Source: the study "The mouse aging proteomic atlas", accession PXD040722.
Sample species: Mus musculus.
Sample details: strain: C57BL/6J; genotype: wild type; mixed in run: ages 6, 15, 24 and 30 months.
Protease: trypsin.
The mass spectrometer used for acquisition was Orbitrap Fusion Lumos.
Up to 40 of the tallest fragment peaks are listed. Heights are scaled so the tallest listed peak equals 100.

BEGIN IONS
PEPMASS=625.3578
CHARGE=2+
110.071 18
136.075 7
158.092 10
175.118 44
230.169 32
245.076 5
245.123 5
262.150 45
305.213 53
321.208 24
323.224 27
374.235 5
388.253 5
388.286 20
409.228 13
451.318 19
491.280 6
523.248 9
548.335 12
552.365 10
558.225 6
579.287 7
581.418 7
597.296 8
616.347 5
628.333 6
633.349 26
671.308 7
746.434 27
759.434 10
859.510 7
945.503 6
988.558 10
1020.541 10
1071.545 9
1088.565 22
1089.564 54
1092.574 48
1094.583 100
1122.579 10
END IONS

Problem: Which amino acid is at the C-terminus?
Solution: R (arginine).

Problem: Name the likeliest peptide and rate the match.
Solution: (tmtpro)-GEAALLESR (prob. 99%)

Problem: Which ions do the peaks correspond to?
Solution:
175.118: y1 +R
262.150: y2 +S
759.434: y7
491.280: b2 +(tmtpro)-GE
633.349: b4 +AA
746.434: b5 +L
859.510: b6 +L
988.558: b7 +E
158.092: y1-NH3
245.123: y2-NH3
616.347: precursor-H2O^2+
305.213: cleaved tag